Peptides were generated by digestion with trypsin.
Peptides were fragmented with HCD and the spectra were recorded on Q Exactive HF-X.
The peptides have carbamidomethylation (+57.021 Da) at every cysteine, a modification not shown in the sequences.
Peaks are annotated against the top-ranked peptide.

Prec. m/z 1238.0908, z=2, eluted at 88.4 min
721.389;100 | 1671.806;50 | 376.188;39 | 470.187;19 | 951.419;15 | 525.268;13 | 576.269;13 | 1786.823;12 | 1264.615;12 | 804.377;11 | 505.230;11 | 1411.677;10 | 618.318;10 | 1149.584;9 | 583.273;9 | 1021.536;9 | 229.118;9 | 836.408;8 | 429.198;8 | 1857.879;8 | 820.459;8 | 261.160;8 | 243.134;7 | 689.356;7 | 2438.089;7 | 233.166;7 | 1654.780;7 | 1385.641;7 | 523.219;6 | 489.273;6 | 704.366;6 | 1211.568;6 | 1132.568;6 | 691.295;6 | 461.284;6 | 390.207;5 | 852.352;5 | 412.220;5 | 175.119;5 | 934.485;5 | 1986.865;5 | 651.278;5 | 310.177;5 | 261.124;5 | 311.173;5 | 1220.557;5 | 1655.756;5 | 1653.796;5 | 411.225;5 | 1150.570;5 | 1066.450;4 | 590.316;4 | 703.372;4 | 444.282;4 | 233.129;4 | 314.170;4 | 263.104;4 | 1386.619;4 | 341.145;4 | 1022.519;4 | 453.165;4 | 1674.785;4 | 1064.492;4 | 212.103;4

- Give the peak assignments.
  310.177 y2 +YK
411.225 y3 +T
525.268 y4 +N
721.389 y6 +PV
820.459 y7 +V
934.485 y8 +N
1021.536 y9 +S
1149.584 y10 +Q
1264.615 y11 +D
1411.677 y12 +F
1671.806 y14 +PY
836.408 y14^2
1786.823 y15 +D
1857.879 y16 +A
229.118 b2 +LD
376.188 b3 +F
489.273 b4 +L
618.318 b5 +E
689.356 b6 +A
804.377 b7 +D
1064.492 b9 +PY
1211.568 b10 +F
703.372 y6-H2O
704.366 y6-NH3
1132.568 y10-NH3
1653.796 y14-H2O
1654.780 y14-NH3
590.316 a5
233.129 internal PY-CO
233.166 internal FL-CO
243.134 internal LE
261.124 internal PY
261.160 internal FL
263.104 internal DF
311.173 internal NVP
314.170 internal LEA
412.220 internal PVNT
429.198 internal LEAD
505.230 internal DFLE
523.219 internal DPYF
651.278 internal PYFDQ

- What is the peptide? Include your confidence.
  LDFLEADPYFDQSNVPVNTYK (99%)

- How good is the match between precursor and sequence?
  The m/z calculates to 1238.0894, so the error is +1.2 ppm.

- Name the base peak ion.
  At m/z 721.389: y6, corresponding to the last 6 residues (PVNTYK), charge 1+.